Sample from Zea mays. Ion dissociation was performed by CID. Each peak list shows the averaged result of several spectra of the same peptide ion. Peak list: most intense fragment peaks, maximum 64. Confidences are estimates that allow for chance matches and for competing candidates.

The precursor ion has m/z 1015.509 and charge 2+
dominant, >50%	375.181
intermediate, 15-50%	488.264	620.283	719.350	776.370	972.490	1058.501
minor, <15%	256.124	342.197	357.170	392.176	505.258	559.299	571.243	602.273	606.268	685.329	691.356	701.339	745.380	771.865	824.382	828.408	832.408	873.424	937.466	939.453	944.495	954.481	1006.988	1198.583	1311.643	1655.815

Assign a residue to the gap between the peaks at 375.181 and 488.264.
The match is leucine or isoleucine (L/I): gap 113.083, residue mass 113.084.

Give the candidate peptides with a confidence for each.
1. EVIYDVGPVPESWALPSAT, probability 99%

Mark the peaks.
ion	m/z
int PSA	256.124
b3	342.197
y4-18	357.170
y4	375.181
int IYD	392.176
y5	488.264
b4	505.258
y6	559.299
int PESWA	571.243
b5-18	602.273
b5	620.283
a6	691.356
b6-18	701.339
b6	719.350
y7	745.380
b7	776.370
y8	832.408
b8	873.424
a9	944.495
b9-18	954.481
b9	972.490
precursor-17^2	1006.988
y10	1058.501
b11	1198.583
y13	1311.643
b15	1655.815